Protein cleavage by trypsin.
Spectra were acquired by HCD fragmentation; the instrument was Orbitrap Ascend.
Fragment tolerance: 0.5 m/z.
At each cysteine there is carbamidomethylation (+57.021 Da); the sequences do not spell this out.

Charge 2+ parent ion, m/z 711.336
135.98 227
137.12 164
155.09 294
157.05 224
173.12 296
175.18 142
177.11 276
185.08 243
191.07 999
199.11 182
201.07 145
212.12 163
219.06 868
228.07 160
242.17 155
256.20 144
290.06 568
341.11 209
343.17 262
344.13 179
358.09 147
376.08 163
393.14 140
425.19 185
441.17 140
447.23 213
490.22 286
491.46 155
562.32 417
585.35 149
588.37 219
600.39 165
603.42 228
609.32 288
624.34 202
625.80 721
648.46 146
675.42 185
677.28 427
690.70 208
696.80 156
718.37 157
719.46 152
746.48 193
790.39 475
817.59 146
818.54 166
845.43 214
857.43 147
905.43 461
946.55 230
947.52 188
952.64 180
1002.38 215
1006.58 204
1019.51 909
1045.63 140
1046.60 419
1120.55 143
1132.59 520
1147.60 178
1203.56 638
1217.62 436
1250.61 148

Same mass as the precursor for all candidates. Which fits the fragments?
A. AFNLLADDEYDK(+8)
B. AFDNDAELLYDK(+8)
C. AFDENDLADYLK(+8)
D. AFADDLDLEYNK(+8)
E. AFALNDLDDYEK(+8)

E, peptide AFALNDLDDYEK(+8).

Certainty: secure, 99%
Peak assignments: {"a2": 191.07, "y8": 1019.51, "b2": 219.06, "y10": 1203.56, "b3": 290.06, "y9": 1132.59, "y6": 790.39, "y7": 905.43, "y5": 677.28, "y4": 562.32, "y1": 155.09, "imm. Y": 135.98, "y8-NH3": 1002.38, "y3": 447.23, "b11-NH3": 1250.61, "b2-H2O": 201.07, "b10-H2O": 1120.55}